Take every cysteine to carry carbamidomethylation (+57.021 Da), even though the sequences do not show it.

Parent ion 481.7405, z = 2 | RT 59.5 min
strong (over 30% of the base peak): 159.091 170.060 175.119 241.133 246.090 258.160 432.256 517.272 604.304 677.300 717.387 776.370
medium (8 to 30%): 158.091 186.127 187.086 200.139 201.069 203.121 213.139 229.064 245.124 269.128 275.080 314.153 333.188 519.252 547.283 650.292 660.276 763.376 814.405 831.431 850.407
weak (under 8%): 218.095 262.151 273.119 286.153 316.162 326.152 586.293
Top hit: MNIGDVASR (0.99)
Modified residues: none
Intensity explained: 46%
Cleavages seen: 8 of 8
From protein: Cu(I)-responsive transcriptional regulator (cueR, Q5LVA9)
Protein's organism: Ruegeria pomeroyi
Stretches of unproven order: none
Peaks accounted for: y1 175.119, y2 262.151, y3 333.188, y4 432.256, y5 547.283, y6 604.304, y7 717.387, y8 831.431, b2 246.090, y1-NH3 158.091, y2-NH3 245.124, y3-NH3 316.162, y6-H2O 586.293, y8-NH3 814.405, b2-NH3 229.064, a2 218.095

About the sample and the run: Species in the dataset: Alteromonas macleodii and Ruegeria pomeroyi DSS-3. Experimental condition: strain: DSS-3; material: cells; medium: acetate. Peptides were produced with trypsin as the protease. Instrument | Orbitrap Fusion.